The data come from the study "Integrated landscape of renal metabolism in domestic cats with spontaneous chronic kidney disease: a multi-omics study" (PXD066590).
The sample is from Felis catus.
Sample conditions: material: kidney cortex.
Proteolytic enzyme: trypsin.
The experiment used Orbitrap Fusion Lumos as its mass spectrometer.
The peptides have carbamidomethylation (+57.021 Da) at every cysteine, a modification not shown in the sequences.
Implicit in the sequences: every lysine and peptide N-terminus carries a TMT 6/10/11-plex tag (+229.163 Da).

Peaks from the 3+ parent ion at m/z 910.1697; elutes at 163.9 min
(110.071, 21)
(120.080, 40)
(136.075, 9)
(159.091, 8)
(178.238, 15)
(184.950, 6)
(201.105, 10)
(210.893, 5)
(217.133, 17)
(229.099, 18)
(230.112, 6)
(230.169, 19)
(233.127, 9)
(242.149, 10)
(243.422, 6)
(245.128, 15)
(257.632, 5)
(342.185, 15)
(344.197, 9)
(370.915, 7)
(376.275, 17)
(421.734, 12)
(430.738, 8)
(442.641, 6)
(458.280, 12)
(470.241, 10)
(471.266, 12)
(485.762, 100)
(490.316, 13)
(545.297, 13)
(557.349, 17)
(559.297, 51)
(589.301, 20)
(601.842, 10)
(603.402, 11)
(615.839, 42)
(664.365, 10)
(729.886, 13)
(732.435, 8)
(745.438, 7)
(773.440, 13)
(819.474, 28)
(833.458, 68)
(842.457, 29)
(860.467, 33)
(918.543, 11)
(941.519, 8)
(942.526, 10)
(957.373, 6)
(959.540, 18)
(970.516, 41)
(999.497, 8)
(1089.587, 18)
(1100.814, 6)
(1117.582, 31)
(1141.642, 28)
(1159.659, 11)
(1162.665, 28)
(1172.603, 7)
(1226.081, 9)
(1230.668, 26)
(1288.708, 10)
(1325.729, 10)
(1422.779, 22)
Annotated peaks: 120.080 is imm. F; 136.075 is imm. Y; 230.169 is tag ion; 344.197 is int. PFV; 376.275 is y1; 458.280 is b2; 490.316 is y2; 603.402 is y3; 745.438 is a5; 773.440 is b5; 819.474 is y5; 842.457 is b6-H2O; 860.467 is b6; 918.543 is y6; 941.519 is b7-H2O; 959.540 is b7; 1141.642 is b9-H2O; 1159.659 is b9; 1162.665 is y8; 1288.708 is b10-H2O; 1325.729 is y9; 1422.779 is y10
Candidate peptides:
1) VEPFASVLSFPYPFVSEINK	confident
Mods: only the fixed ones | Calculated monoisotopic mass: 2727.4929 Da | Precursor error: -2.1 ppm | Explained intensity: 35% | Backbone bonds with an ion: 13 of 19 | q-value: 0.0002 | Taxon: Felis catus | Measured neutral mass: 2727.487 Da | Order taken from the database: V1-E2, P3-A5, L8-S9, P13-F14, S16-E17